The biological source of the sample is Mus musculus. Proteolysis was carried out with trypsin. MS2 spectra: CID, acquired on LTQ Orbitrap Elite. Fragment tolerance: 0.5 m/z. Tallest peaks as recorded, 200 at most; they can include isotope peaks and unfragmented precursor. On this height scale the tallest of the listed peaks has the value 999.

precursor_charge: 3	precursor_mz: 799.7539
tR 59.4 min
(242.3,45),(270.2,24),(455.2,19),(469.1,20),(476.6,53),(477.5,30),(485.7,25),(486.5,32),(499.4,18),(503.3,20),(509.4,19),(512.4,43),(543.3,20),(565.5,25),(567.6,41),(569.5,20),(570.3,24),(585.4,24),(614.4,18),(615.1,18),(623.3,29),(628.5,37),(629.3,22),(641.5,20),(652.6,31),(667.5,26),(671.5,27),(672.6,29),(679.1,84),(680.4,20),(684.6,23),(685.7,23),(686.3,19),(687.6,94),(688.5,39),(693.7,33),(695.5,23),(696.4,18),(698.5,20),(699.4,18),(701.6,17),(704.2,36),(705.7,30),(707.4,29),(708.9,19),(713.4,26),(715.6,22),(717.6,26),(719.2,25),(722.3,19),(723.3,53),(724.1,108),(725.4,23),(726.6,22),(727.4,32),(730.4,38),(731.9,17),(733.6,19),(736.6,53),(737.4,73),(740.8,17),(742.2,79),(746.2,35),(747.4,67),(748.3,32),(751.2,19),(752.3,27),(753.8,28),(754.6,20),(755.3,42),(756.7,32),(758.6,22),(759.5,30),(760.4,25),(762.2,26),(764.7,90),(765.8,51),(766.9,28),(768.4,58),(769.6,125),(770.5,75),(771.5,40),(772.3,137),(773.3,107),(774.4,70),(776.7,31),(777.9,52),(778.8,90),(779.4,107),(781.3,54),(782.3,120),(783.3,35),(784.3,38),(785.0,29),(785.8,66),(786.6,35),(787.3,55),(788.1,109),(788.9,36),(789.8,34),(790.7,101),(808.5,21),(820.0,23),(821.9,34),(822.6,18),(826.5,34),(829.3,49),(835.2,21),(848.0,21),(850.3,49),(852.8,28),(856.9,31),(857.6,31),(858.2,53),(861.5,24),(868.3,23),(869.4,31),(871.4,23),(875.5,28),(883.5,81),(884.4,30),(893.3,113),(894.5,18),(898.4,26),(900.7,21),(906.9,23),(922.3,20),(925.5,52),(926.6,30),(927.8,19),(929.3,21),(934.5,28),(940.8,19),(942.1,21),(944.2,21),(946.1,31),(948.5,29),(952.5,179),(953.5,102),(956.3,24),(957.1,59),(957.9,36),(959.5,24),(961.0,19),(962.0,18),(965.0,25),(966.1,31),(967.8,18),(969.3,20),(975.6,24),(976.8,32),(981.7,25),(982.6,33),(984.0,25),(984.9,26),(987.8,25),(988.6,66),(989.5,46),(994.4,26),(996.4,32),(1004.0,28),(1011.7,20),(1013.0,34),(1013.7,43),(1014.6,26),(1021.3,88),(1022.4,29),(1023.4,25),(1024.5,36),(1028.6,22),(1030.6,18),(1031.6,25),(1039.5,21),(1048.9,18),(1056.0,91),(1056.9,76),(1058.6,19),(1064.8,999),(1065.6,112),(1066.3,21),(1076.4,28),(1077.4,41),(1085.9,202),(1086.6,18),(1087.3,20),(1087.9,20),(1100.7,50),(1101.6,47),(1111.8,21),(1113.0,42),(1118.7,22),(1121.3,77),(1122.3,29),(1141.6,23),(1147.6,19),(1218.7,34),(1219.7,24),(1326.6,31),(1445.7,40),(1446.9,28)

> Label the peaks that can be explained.
y6	759.5
y12^2+	687.6
y17^2+	893.3
y19^2+	1021.3
y20^2+	1064.8
b2	270.2
b8	826.5
b10	1024.5
y20-NH3^2+ or y20-H2O^2+	1056.0

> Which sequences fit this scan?
[Carbamidomethyl]-VLSQQAAAVVKQEGGDNDLIER
Estimated probability: 0.85

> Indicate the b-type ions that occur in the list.
b2, b8 and b10.

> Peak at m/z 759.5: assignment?
m/z 759.5 is due to y6, that is, the last 6 residues (NDLIER), charge 1+.

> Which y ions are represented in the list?
y6, y12, y17, y19 and y20.

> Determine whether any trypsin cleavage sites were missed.
Total missed: 1 (after K11).